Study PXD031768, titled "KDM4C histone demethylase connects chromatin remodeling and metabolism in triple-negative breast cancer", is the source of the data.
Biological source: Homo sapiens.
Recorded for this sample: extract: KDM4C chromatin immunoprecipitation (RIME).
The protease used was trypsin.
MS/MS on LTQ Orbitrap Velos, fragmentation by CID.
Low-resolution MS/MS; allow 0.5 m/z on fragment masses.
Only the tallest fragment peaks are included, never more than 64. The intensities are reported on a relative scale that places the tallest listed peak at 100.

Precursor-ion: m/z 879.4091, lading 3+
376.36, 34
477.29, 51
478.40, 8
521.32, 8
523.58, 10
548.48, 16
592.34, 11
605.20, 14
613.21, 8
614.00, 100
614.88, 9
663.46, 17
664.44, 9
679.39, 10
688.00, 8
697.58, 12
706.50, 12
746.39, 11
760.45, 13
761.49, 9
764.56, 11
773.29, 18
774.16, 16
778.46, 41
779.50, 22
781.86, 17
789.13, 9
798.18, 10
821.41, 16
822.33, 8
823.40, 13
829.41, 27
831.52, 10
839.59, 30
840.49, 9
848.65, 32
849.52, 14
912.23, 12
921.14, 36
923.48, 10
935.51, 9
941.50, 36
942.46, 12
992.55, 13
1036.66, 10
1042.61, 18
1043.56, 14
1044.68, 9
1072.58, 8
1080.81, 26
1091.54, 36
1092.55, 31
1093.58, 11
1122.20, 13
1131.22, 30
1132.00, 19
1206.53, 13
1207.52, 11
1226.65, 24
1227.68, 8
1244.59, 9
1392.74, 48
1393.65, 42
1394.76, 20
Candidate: [TMT6plex]-QYANDNGVDGEW[Oxidation]TYDDATK[TMT6plex] [medium]
Peak labels: 477.29 = y2; 1392.74 = b11; 1393.65 = b11 M+1; 778.46 = y5; 921.14 = b14-H2O(2+); 941.50 = y6; 1091.54 = b8; 376.36 = y1; 848.65 = b13(2+); 1092.55 = b8 M+1; 1131.22 = b18(2+); 839.59 = b13-H2O(2+); 1080.81 = b17(2+); 1226.65 = y8-H2O; 779.50 = y5 M+1; 773.29 = y11(2+); 1042.61 = y7; 663.46 = y4; 821.41 = b5; 548.48 = y3; 1043.56 = y7 M+1; 1122.20 = b18-H2O(2+); 760.45 = y5-H2O; 1206.53 = b9; 992.55 = b7; 942.46 = y6 M+1; 706.50 = b4; 1207.52 = b9 M+1; 592.34 = b3; 764.56 = y11-H2O(2+); 798.18 = b12(2+); 923.48 = y6-H2O; 935.51 = b6; 664.44 = y4 M+1; 789.13 = b12-H2O(2+); 1244.59 = y8; 478.40 = y2 M+1; 1227.68 = y8-H2O M+1; 521.32 = b2; 822.33 = b5 M+1